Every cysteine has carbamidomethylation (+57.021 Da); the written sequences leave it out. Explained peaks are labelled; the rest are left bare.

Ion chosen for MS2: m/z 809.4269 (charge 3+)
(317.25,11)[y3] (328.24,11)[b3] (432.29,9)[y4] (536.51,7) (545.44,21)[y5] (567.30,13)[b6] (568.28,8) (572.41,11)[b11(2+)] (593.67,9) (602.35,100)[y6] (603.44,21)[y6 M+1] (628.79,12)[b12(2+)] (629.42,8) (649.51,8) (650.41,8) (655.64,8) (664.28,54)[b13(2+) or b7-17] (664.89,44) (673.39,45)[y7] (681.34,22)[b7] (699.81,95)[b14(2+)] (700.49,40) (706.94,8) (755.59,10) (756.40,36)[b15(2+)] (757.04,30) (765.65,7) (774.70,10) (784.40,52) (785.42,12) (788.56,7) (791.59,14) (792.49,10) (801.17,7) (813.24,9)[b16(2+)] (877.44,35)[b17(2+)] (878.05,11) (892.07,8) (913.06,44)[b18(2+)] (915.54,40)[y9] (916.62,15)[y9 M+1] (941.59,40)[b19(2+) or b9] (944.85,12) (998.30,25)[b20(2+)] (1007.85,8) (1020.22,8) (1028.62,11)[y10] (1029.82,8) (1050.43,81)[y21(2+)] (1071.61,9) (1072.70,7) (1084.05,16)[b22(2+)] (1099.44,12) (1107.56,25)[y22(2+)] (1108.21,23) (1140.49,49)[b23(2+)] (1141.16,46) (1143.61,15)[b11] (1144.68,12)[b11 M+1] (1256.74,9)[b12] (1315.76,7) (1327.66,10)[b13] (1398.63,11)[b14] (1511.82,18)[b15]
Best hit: (+26)-SVDPAANPYMALAAILEAGLDGIK
Match probability: 85%
Modified residues: an acetaldehyde adduct on the N-terminus; Monoisotopic mass: 2425.2563 Da; Bonds covered: 17 of 23; Measured neutral mass: 2425.259 Da; Order not shown by the fragments: S1-V2, P4-A6, P8-A11

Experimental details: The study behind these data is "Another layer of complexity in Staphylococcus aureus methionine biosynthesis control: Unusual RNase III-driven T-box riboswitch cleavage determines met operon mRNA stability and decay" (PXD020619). The sample was taken from Staphylococcus aureus subsp. aureus str. Newman. Cleavage enzyme: trypsin. The fragmentation method was CID. Fragment masses are of low resolution, good to about 0.5 m/z.